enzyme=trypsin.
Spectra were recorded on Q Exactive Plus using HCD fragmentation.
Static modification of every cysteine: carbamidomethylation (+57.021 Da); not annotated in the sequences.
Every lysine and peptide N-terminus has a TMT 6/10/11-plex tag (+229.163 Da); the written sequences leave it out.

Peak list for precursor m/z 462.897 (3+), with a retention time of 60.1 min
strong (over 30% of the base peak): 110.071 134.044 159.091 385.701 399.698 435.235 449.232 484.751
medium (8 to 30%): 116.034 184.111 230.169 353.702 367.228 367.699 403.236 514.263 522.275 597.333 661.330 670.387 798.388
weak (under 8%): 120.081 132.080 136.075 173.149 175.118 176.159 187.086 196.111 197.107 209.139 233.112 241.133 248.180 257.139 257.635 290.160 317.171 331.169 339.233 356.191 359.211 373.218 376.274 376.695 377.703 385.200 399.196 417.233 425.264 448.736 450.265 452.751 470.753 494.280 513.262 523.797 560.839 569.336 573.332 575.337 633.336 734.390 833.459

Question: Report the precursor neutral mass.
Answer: 1385.669 Da, found by subtracting 1.00728 from the m/z and multiplying the difference by 3.

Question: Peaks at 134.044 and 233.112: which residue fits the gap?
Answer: The spacing comes out at 99.068. That corresponds to valine (V), residue mass 99.068.

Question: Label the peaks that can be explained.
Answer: y1 +D = 134.044, y2 +V = 233.112, b1 +H = 367.228, b2 +M[Oxidation] = 514.263, b2^2+ = 257.635, b3 +F = 661.330, b3^2+ = 331.169, b4 +H = 798.388, b4^2+ = 399.698, b5^2+ +V = 449.232, b6^2+ +A = 484.751, y1-H2O = 116.034, b2-CH4SO = 450.265, b3-CH4SO = 597.333, b4-CH4SO = 734.390, b5-CH4SO = 833.459, a1 = 339.233, a3 = 633.336, imm(H) = 110.071, imm(F) = 120.081, imm(W) = 159.091, tag ion = 230.169

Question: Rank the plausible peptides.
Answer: HM[Oxidation]FHVAWVD (99%)